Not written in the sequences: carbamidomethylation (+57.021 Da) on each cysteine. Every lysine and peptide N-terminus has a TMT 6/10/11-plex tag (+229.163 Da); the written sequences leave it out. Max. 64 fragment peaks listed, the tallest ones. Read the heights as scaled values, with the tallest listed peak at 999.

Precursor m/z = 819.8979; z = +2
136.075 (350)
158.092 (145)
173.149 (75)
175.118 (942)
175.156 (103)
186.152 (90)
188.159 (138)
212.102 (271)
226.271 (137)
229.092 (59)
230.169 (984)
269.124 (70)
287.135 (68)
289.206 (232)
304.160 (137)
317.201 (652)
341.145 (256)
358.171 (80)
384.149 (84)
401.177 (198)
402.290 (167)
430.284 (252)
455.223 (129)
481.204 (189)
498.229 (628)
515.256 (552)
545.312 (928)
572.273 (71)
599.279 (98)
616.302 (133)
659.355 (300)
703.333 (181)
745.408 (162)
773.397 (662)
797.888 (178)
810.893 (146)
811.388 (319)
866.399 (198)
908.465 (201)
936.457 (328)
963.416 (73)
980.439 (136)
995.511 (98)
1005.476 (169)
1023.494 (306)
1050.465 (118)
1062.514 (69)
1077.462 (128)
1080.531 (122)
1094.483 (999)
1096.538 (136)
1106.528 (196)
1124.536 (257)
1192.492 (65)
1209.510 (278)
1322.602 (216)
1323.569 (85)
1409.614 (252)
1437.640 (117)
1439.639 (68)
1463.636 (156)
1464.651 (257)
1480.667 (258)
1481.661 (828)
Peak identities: 175.118 (y1 +R) | 304.160 (y2 +E) | 515.256 (y4 +PN) | 616.302 (y5 +T) | 703.333 (y6 +S) | 866.399 (y7 +Y) | 980.439 (y8 +N) | 1094.483 (y9 +N) | 1209.510 (y10 +D) | 1322.602 (y11 +L) | 317.201 (b1 +S) | 430.284 (b2 +L) | 545.312 (b3 +D) | 659.355 (b4 +N) | 773.397 (b5 +N) | 936.457 (b6 +Y) | 1023.494 (b7 +S) | 1124.536 (b8 +T) | 158.092 (y1-17) | 287.135 (y2-17) | 401.177 (y3-17) | 498.229 (y4-17) | 599.279 (y5-17) | 963.416 (y8-17) | 1077.462 (y9-17) | 1192.492 (y10-17) | 1005.476 (b7-18) | 1106.528 (b8-18) | 289.206 (a1) | 402.290 (a2) | 908.465 (a6) | 1096.538 (a8) | 810.893 (parent-18^2+) | 811.388 (parent-17^2+) | 212.102 (int PN) | 229.092 (int NN) | 341.145 (int PNE) | 136.075 (imm Y) | 230.169 (tag ion)
Sequence: SLDNNYSTPNER
Conf.: confident, 99%
Lower-ranked matches: none
Modifications: only the fixed ones | Formula: C65[13C]4H108N19[15N]O26 | Explained intensity: 76% | Bonds covered: 10 of 11 | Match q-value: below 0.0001 | Residues the ladder does not order: P9-N10

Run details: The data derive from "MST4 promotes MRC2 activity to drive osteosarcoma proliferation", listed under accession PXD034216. The sample was prepared from Homo sapiens. Recorded for this sample: strain: SaOS-2; material: osteosarcoma cells; tmt mix: MST4 overexpression and empty vector control, three replicates each. The peptides result from digestion with trypsin. Fragmentation was carried out by HCD, with Orbitrap Fusion as the instrument.